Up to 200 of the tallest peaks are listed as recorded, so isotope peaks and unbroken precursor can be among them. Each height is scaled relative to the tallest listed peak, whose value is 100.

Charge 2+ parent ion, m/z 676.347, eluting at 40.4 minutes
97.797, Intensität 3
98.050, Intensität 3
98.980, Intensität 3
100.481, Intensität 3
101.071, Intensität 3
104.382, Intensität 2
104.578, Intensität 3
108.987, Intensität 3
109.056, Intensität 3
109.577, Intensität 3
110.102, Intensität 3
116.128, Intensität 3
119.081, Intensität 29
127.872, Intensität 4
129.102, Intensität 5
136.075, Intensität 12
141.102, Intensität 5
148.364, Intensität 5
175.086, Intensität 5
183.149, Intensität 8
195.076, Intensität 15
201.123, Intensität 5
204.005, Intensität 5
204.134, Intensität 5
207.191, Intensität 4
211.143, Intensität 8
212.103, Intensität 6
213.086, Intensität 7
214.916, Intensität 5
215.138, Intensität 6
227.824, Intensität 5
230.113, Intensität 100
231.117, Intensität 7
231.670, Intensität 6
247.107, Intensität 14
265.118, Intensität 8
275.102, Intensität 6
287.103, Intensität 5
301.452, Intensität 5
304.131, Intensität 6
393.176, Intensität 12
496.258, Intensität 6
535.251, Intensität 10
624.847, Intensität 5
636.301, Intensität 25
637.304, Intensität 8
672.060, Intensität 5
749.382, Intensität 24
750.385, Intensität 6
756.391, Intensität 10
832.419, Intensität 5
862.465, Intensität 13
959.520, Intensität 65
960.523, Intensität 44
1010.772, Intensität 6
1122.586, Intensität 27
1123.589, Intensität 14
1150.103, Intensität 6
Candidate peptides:
  TQYPILTW(ox)EGK [moderate]
Neutral mass: 1350.679 Da
Assigned peaks: 101.071 (immonium Q); 129.102 (y1-H2O); 136.075 (immonium Y); 183.149 (int. PI-CO); 204.134 (y2); 211.143 (int. PI); 212.103 (b2-H2O); 213.086 (b2-NH3); 215.138 (int. LT); 230.113 (b2); 231.117 (b2 isotope); 304.131 (int. TW(ox)); 393.176 (b3); 535.251 (y4); 636.301 (y5); 637.304 (y5 isotope); 749.382 (y6); 750.385 (y6 isotope); 756.391 (int. PILTW(ox)E); 862.465 (y7); 959.520 (y8); 960.523 (y8 isotope); 1122.586 (y9); 1123.589 (y9 isotope)

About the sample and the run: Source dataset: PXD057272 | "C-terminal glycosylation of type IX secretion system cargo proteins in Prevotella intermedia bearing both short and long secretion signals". organism=Prevotella intermedia ATCC 25611 = DSM 20706. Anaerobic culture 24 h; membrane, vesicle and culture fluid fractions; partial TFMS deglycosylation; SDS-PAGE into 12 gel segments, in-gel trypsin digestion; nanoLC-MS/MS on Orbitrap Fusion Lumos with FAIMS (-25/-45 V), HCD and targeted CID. Sample details: strain: ATCC 25611; medium: brain-heart infusion and tryptic soy broth with hemin, vitamin K and cysteine; time: 24 h growth. Proteins were proteolysed with trypsin. Instrument of acquisition: Orbitrap Fusion Lumos.